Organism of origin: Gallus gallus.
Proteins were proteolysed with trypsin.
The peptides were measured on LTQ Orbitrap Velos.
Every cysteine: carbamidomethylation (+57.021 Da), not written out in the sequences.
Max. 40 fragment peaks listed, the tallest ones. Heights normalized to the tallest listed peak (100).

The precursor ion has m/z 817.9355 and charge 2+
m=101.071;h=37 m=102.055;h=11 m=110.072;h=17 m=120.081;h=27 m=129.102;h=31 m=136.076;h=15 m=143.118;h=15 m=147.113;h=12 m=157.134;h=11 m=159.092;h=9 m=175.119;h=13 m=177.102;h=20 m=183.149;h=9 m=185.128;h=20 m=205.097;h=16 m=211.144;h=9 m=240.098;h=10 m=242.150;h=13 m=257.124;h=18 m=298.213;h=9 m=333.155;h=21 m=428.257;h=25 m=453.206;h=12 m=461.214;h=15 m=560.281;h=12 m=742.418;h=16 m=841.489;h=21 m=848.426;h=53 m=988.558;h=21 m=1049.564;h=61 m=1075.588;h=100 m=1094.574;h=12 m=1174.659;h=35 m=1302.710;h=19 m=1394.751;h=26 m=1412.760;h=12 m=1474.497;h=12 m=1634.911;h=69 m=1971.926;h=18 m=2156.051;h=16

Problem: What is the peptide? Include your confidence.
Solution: GFQQVSFVNSIATTK[+8.0142], 0.99

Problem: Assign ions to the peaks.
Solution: {"101.071": "imm. Q", "120.081": "imm. F", "157.134": "internal IA-CO", "177.102": "a(2)", "185.128": "internal IA", "205.097": "b(2)", "257.124": "internal QQ", "333.155": "b(3)", "428.257": "y(4)", "461.214": "b(4)", "560.281": "b(5)", "742.418": "y(7)", "841.489": "y(8)", "988.558": "y(9)", "1075.588": "y(10)", "1174.659": "y(11)", "1302.710": "y(12)", "1412.760": "y(13)-H2O"}

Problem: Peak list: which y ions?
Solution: y4, y7, y8, y9, y10, y11 and y12.